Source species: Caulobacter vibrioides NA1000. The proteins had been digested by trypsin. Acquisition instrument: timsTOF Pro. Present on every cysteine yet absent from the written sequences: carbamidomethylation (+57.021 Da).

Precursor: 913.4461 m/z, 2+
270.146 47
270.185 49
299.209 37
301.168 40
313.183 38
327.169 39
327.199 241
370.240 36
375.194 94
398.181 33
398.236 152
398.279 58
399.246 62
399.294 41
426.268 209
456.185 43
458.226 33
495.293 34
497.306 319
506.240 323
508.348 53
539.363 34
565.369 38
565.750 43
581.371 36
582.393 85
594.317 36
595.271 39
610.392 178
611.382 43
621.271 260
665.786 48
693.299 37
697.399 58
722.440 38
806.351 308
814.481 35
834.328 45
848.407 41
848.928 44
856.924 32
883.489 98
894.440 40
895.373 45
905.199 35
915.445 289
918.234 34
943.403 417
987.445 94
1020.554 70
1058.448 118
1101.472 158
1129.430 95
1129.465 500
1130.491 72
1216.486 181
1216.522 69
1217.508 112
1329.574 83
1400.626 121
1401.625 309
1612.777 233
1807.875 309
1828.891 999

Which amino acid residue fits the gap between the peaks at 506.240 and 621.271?
Subtraction gives 115.031, which matches the residue mass of aspartate (D) (115.027).

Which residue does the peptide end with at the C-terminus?
It is arginine (R).

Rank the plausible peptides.
GGVLVALSADHGGADMAER
Confidence in the match: 99%

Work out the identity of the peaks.
a4 at 299.209; b4 at 327.199; y3 at 375.194; a5 at 398.279; b5 at 426.268; b6 at 497.306; y4 at 506.240; a7 at 582.393; b14-H2O++ at 594.317; b7 at 610.392; y5 at 621.271; y8 at 806.351; b10 at 883.489; y9 at 943.403; b11 at 1020.554; y10 at 1058.448; y11 at 1129.465; y12 at 1216.486; y13 at 1329.574; y14 at 1400.626; y16 at 1612.777

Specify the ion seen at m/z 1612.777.
m/z 1612.777 is y16: the last 16 residues (LVALSADHGGADMAER), charge 1+.

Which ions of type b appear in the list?
b4, b5, b6, b7, b10 and b11.

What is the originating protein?
Alkaline phosphatase (CCNA_02545, A0A0H3CCE1), residues 338 to 356.

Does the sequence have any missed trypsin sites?
Count: 0.